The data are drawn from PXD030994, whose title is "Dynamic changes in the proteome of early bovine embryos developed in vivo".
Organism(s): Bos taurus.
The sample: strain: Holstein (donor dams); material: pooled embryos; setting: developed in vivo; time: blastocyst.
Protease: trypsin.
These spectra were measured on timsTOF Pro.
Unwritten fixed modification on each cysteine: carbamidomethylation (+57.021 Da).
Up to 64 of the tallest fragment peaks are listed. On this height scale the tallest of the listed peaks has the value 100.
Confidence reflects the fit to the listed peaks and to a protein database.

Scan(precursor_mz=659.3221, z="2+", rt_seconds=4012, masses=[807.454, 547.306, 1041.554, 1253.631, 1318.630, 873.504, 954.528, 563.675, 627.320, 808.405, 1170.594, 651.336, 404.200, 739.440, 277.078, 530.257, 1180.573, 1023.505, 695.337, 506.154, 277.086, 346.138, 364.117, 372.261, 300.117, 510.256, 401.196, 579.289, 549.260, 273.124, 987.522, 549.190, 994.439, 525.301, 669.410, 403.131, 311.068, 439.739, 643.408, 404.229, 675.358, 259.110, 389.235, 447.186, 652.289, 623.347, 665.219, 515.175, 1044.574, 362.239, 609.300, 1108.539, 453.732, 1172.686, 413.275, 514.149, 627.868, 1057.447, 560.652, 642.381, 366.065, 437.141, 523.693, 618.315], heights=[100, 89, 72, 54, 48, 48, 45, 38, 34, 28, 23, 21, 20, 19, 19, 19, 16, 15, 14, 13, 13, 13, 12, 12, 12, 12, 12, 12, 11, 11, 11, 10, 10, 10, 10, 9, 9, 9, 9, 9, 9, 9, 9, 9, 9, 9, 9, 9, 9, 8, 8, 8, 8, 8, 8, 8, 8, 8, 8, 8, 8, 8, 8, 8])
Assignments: {"547.31": "y5", "807.45": "y7", "404.23": "y7^2+", "954.53": "y8", "1041.55": "y9", "1170.59": "y10", "277.09": "b2", "364.12": "b3", "642.38": "y6-18", "300.12": "b3-64", "447.19": "b4-64", "994.44": "b9-64", "627.32": "precursor-64^2+"}
Possible identities:
- M[+15.9949]ESFFLGETLK | medium, 75%
- M[+15.9949]ESFFLAETVK | very low, 25%
More than one peptide fits the precursor and some of the fragments.
Precursor neutral mass: 1316.630 Da